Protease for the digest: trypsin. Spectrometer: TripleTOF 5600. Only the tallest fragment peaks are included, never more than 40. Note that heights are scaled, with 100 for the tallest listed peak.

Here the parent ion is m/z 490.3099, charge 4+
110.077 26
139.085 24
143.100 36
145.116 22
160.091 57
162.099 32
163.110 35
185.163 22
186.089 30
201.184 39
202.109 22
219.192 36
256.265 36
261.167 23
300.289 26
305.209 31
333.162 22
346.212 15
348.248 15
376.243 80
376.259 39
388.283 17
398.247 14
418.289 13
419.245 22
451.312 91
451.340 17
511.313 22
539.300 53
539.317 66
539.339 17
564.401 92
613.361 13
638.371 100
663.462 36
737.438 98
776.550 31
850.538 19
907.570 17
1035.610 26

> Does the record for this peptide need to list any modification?
Yes, it bears an iTRAQ 8-plex tag on the N-terminus and an iTRAQ 8-plex tag on K12.

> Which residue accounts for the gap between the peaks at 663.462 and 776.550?
The two peaks differ by 113.088; this matches leucine or isoleucine (L/I), residue mass 113.084.

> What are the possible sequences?
1. (itraq8)-AYVVLGQFLVLK(itraq8) 99%

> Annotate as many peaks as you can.
305.209: cleaved tag, 348.248: a1, 376.243: b1, 451.312: y1, 511.313: a2, 539.317: b2, 564.401: y2, 638.371: b3, 663.462: y3, 737.438: b4, 776.550: y4, 850.538: b5, 907.570: b6, 1035.610: b7

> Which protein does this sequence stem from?
Barrier-to-autointegration factor (Banf1, O54962), residues 42 to 53.

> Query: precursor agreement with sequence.
The deviation from the calculated m/z of 490.3129 is -6.2 ppm.

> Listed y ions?
y1, y2, y3 and y4.

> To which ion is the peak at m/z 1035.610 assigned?
The ion b7 accounts for m/z 1035.610: the first 7 residues (AYVVLGQ), charge 1+.